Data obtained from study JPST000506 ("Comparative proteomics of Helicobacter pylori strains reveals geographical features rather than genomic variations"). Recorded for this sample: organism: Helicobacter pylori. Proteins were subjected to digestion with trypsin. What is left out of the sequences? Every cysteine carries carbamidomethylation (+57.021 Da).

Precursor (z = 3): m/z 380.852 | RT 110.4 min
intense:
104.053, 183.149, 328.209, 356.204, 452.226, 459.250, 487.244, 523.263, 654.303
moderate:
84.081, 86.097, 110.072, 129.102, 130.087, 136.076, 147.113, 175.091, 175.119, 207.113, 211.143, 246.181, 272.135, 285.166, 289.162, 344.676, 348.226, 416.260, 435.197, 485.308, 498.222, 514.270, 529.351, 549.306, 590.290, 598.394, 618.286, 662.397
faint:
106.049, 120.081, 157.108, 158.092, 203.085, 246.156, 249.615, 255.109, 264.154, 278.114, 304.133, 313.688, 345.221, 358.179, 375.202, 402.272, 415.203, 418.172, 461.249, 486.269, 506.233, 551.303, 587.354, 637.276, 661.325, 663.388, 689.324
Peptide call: RGAAMMAYNR
Probability correct: 99%
PTMs: none
Elemental formula: C46H77N17O13S2
Intensity explained: 71%
Bond coverage: 7 of 9
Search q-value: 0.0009
Residues the ladder does not order: R1-A3
Ions assigned: imm M at 104.053 | imm Y at 136.076 | y1-H2O+ at 157.108 | y1-NH3+ at 158.092 | int(AM-CO) at 175.091 | y1+ at 175.119 | int(AM) at 203.085 | y2-NH3+ at 272.135 | int(YN) at 278.114 | b3+ at 285.166 | y2+ at 289.162 | a4+ at 328.209 | b4+ at 356.204 | y3-NH3+ at 435.197 | y3+ at 452.226 | a5+ at 459.250 | b5+ at 487.244 | y4-NH3+ at 506.233 | y4+ at 523.263 | a6+ at 590.290 | b6+ at 618.286 | y5-NH3+ at 637.276 | y5+ at 654.303 | a7+ at 661.325 | b7+ at 689.324